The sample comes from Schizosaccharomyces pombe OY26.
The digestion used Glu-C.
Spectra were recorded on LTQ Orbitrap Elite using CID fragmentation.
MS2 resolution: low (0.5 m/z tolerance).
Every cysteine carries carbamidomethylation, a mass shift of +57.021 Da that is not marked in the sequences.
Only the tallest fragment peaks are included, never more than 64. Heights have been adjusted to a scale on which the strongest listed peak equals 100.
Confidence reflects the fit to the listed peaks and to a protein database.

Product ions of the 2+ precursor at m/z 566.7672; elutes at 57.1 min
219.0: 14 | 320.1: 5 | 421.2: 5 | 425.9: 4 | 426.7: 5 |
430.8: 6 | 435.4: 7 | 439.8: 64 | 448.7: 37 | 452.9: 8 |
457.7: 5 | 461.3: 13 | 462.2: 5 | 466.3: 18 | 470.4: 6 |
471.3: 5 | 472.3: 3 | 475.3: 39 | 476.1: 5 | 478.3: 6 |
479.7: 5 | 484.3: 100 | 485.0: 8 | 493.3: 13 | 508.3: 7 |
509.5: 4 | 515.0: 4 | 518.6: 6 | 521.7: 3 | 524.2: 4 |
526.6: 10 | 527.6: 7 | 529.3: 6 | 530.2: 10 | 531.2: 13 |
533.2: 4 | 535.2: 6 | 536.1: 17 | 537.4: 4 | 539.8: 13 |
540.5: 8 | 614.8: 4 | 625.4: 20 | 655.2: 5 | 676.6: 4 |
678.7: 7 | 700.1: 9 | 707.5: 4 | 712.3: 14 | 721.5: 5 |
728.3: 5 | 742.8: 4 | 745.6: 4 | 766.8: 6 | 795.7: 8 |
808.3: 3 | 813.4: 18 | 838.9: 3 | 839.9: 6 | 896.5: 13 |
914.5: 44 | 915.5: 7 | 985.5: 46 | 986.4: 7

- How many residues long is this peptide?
  The peptide has 10 residues.

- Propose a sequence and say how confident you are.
  1. RGYTFSTTAE (almost certain)

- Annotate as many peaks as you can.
  219.0 y2+, 320.1 y3+, 421.2 y4+, 508.3 y5+, 478.3 b4+, 625.4 b5+, 712.3 b6+, 813.4 b7+, 914.5 b8+, 985.5 b9+, 493.3 b9++, 461.3 b4-NH3+, 896.5 b8-H2O+, 462.2 b4-NH3+ M+1, 915.5 b8+ M+1, 986.4 b9+ M+1

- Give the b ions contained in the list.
  b4, b5, b6, b7, b8 and b9.